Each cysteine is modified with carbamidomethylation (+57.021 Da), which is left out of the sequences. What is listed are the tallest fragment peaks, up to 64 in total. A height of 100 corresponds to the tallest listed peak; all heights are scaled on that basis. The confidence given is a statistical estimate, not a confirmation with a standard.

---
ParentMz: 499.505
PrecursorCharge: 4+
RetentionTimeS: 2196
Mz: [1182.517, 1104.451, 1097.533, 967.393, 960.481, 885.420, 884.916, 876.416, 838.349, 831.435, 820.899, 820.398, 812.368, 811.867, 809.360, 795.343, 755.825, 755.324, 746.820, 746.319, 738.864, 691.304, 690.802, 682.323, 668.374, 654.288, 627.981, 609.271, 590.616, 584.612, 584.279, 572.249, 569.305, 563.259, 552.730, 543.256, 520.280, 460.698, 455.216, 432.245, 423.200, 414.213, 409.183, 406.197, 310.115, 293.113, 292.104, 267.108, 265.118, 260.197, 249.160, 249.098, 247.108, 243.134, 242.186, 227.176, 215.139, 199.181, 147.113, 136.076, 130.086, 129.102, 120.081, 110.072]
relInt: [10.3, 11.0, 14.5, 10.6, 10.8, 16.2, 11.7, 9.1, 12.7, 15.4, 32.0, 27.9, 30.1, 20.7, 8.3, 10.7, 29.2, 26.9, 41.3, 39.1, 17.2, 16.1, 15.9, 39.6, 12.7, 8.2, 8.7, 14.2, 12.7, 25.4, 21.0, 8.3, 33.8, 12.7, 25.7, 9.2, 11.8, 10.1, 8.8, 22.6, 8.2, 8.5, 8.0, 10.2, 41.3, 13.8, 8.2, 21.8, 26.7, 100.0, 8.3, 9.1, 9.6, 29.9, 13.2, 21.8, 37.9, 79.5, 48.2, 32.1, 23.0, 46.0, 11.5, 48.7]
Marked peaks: 147.113: y1 +K, 260.197: y2 +I, 432.245: y4 +GD, 569.305: y5 +H, 668.374: y6 +V, 831.435: y7 +Y, 960.481: y8 +E, 1097.533: y9 +H, 682.323: y11 2+ +HE, 455.216: y11 3+, 738.864: y12 2+ +I, 820.398: y13 2+ +Y, 884.916: y14 2+ +E, 627.981: y15 3+ +L, 227.176: b2 +IL, 129.102: y1-H2O, 130.086: y1-NH3, 242.186: y2-H2O, 199.181: a2, 215.139: internal LE-CO, 243.134: internal LE, 249.098: internal HE-H2O, 265.118: internal EY-CO, 267.108: internal HE, 293.113: internal EY, 310.115: internal HGD, 406.197: internal LEY, 409.183: internal VHGD, 414.213: internal YIH, 423.200: internal HGDI, 543.256: internal EYIH, 110.072: imm. H, 136.076: imm. Y, 820.899: y13 2+ iso1, 885.420: y14 2+ iso1
Hits:
  ILEYIHEHEYVHGDIK | 0.99
Molecular formula: C92H135N23O27 | Calculated mass: 1993.9898 Da | Bonds covered: 13 of 15 | Taxon: Homo sapiens

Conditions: Biological source: Homo sapiens. Spectra were acquired by HCD fragmentation.